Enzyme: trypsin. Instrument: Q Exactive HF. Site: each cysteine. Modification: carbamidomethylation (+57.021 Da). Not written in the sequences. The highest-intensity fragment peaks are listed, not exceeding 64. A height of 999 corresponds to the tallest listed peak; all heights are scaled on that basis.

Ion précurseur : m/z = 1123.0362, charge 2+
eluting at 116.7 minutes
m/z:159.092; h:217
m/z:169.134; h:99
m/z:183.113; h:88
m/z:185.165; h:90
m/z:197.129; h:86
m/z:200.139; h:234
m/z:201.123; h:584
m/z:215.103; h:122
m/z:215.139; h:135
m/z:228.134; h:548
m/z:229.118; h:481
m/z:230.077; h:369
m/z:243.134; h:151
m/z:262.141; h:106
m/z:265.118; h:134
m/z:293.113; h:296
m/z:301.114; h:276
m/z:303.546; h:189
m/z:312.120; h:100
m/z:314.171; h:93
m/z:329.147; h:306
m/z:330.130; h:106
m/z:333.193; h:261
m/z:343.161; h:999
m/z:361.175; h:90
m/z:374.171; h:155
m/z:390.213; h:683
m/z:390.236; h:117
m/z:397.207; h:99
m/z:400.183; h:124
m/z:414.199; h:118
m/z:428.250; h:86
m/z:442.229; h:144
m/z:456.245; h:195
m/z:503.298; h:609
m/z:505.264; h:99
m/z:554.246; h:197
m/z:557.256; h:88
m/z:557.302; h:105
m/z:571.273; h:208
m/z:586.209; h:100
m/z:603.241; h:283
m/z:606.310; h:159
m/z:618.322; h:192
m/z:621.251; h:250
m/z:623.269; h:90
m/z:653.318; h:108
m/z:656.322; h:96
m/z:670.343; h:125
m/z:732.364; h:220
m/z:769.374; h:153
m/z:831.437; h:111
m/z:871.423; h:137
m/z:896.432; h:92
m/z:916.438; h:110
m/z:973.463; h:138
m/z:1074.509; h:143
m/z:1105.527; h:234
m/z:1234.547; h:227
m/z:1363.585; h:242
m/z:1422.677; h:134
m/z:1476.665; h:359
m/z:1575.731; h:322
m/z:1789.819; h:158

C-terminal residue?
Lysine (K)

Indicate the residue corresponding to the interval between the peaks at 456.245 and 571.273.
The step is 115.028; aspartate (D) has residue mass 115.027 and matches it.

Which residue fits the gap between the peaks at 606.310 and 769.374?
The two peaks differ by 163.064; this matches tyrosine (Y), residue mass 163.063.

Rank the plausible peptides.
1. DLNIDVVLECTGFYTDKDK (confidence 99%)

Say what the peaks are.
ion	m/z
a2	201.12
b2	229.12
y2	262.14
DVV internal	314.17
b3	343.16
y3	390.24
a4	428.25
NIDV internal	442.23
b4	456.25
y4	505.26
b5-NH3	554.25
b5	571.27
y5	606.31
b6-NH3	653.32
b6	670.34
y6	769.37
y7	916.44
y8	973.46
y9	1074.51
y10	1234.55
y11	1363.59
y12	1476.67
y13	1575.73
y15	1789.82

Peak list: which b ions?
b2, b3, b4, b5 and b6.

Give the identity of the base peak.
m/z 343.161, ion b3, the first 3 residues (DLN), charge 1+.